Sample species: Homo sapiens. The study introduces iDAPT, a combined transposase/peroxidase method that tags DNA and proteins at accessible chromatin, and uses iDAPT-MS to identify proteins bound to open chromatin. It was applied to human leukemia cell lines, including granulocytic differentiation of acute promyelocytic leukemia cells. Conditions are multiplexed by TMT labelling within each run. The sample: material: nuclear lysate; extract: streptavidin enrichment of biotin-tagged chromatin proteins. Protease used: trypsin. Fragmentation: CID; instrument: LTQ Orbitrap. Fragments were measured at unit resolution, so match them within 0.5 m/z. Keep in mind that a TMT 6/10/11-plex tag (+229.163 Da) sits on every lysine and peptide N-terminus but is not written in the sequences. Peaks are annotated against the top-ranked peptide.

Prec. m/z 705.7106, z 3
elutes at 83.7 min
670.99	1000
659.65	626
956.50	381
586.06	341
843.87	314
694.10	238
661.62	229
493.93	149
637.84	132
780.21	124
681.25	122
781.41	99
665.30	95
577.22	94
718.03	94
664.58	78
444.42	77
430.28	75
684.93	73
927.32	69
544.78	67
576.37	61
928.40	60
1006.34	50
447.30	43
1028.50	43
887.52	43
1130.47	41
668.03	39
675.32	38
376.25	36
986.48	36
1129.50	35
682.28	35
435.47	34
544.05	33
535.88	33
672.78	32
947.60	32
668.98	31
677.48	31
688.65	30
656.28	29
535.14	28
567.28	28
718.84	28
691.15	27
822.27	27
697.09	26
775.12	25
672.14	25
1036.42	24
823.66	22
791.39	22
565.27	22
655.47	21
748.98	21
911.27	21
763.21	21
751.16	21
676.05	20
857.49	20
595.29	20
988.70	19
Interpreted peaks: {"430.28": "y4", "493.93": "b6^2+", "565.27": "y10^2+", "567.28": "y5", "586.06": "b8-18^2+", "659.65": "b9-18^2+", "681.25": "y6", "682.28": "y6 iso1", "718.03": "b10^2+", "780.21": "y7", "843.87": "b12^2+", "927.32": "y8", "956.50": "b14^2+", "986.48": "b6", "1028.50": "y9", "1129.50": "y10"}
Likeliest peptide: IPNFWVTTFVNHPQVS
Estimated probability: 0.99
Next best: none
Elemental formula: C98[13C]4H148N23[15N]O25
Matched intensity: 43%
Bond coverage: 8 of 15
Protein's organism: Homo sapiens
Observed mass: 2114.110 Da
Specificity: one end was not made by the enzyme